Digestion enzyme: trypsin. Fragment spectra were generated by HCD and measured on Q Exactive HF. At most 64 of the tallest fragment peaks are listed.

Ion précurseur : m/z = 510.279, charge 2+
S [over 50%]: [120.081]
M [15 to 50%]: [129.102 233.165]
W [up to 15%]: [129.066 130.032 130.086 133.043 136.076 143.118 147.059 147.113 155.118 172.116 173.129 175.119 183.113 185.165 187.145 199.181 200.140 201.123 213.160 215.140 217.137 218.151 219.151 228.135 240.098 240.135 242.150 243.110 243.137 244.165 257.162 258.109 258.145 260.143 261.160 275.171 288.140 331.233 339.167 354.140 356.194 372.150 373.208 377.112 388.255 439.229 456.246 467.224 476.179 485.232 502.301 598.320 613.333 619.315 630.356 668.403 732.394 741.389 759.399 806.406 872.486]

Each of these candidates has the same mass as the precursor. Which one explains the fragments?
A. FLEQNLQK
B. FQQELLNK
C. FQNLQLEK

Option A: FLEQNLQK.

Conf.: 99%
Peak identities:
120.08  immonium F
129.10  y1-H2O
130.09  y1-NH3
147.11  y1
200.14  int. NL-CO
228.14  int. NL
233.17  a2
240.10  int. EQ-H2O
242.15  int. LQ
243.11  int. QN
243.14  y4-NH3++
257.16  y2-H2O
258.11  int. EQ
258.15  y2-NH3
261.16  b2
275.17  y2
354.14  int. EQN-H2O
356.19  int. QNL
372.15  int. EQN
388.26  y3
485.23  int. LEQN
502.30  y4
613.33  y5-NH3
630.36  y5
741.39  y6-H2O
759.40  y6
872.49  y7